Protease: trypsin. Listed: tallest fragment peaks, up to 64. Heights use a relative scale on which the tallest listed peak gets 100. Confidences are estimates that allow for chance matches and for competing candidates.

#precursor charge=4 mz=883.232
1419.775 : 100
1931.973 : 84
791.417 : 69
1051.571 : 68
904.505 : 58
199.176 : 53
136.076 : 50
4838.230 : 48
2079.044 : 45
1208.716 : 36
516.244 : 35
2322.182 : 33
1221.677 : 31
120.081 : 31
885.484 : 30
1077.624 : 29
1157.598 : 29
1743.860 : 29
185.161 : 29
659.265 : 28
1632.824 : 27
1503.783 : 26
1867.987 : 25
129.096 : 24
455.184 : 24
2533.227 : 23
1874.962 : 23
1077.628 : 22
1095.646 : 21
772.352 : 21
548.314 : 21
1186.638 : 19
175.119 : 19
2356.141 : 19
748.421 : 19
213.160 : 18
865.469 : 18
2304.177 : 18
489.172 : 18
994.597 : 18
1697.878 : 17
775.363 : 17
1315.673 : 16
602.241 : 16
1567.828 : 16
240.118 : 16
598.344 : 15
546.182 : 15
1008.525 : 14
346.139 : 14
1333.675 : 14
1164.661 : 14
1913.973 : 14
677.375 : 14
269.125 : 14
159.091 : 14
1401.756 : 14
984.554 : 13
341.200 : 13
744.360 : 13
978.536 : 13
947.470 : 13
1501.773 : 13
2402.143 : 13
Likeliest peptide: IVEQKPVTVTLPNGLTYEQPTGLFINNQFIR
How sure: strong, 90%
Runners-up: nothing close
Elemental formula: C162H257N41O47 | Monoisotopic mass: 3528.8981 Da | Share of listed intensity explained: 40% | Bonds covered: 12 of 30 | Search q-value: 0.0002 | Order taken from the database: I1-V2, E3-V9, P12-Q19, P20-T21, N27-I30
Peak assignments:
1419.775 : 100 <y12>
1931.973 : 84 <unassigned>
791.417 : 69 <y6>
1051.571 : 68 <y8>
904.505 : 58 <y7>
199.176 : 53 <unassigned>
136.076 : 50 <immonium Y>
4838.230 : 48 <unassigned>
2079.044 : 45 <unassigned>
1208.716 : 36 <b11>
516.244 : 35 <unassigned>
2322.182 : 33 <y20>
1221.677 : 31 <y10>
120.081 : 31 <immonium F>
885.484 : 30 <unassigned>
1077.624 : 29 <unassigned>
1157.598 : 29 <unassigned>
1743.860 : 29 <unassigned>
185.161 : 29 <a2>
659.265 : 28 <unassigned>
1632.824 : 27 <unassigned>
1503.783 : 26 <unassigned>
1867.987 : 25 <unassigned>
129.096 : 24 <unassigned>
455.184 : 24 <unassigned>
2533.227 : 23 <unassigned>
1874.962 : 23 <unassigned>
1077.628 : 22 <b10-H2O>
1095.646 : 21 <b10>
772.352 : 21 <unassigned>
548.314 : 21 <unassigned>
1186.638 : 19 <unassigned>
175.119 : 19 <y1>
2356.141 : 19 <unassigned>
748.421 : 19 <unassigned>
213.160 : 18 <b2>
865.469 : 18 <unassigned>
2304.177 : 18 <y20-H2O>
489.172 : 18 <unassigned>
994.597 : 18 <b9>
1697.878 : 17 <unassigned>
775.363 : 17 <unassigned>
1315.673 : 16 <unassigned>
602.241 : 16 <unassigned>
1567.828 : 16 <unassigned>
240.118 : 16 <unassigned>
598.344 : 15 <unassigned>
546.182 : 15 <unassigned>
1008.525 : 14 <unassigned>
346.139 : 14 <unassigned>
1333.675 : 14 <unassigned>
1164.661 : 14 <y9>
1913.973 : 14 <unassigned>
677.375 : 14 <y5>
269.125 : 14 <internal-PNG>
159.091 : 14 <unassigned>
1401.756 : 14 <y12-H2O>
984.554 : 13 <unassigned>
341.200 : 13 <unassigned>
744.360 : 13 <unassigned>
978.536 : 13 <unassigned>
947.470 : 13 <unassigned>
1501.773 : 13 <unassigned>
2402.143 : 13 <unassigned>